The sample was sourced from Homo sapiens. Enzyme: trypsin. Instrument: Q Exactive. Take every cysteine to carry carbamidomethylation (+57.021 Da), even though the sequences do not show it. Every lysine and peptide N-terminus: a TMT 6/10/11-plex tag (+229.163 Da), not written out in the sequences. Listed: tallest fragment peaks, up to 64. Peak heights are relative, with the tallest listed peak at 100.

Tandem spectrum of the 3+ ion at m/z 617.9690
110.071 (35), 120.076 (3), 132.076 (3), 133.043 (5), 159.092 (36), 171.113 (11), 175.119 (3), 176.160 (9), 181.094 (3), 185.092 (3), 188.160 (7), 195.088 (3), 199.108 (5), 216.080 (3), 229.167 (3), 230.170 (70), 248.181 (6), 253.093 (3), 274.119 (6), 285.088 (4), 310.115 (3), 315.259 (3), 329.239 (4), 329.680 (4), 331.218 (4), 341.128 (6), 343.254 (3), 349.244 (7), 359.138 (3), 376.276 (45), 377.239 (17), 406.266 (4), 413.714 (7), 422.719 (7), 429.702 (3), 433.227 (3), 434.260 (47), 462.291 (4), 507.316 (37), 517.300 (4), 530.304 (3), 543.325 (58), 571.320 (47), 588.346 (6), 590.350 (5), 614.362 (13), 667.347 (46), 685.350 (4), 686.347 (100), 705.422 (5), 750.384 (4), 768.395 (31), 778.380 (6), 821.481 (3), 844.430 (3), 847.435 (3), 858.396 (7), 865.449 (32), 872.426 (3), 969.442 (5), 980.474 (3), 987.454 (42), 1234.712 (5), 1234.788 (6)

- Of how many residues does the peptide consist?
  Peptide length = 11 residues.

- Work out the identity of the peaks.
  [(376.276, "y1"), (507.316, "y2"), (667.347, "y3"), (768.395, "y4"), (865.449, "y5"), (433.227, "y5²⁺"), (980.474, "y6"), (377.239, "b1"), (434.260, "b2"), (571.320, "b3"), (686.347, "b4"), (872.426, "b5"), (987.454, "b6"), (750.384, "y4-H2O"), (847.435, "y5-H2O"), (969.442, "b6-H2O"), (349.244, "a1"), (406.266, "a2"), (543.325, "a3"), (844.430, "a5"), (171.113, "PT-CO internal"), (195.088, "GH internal"), (199.108, "PT internal"), (253.093, "HD internal"), (310.115, "GHD internal"), (341.128, "PTC-H2O internal"), (359.138, "PTC internal"), (110.071, "imm H"), (133.043, "imm C(cam)"), (159.092, "imm W"), (230.170, "cleaved tag")]

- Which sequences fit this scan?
  FGHDWDPTCMK (prob. 99%)

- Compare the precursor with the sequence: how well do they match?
  The mass error is +0.1 ppm, as the calculated m/z is 617.9689.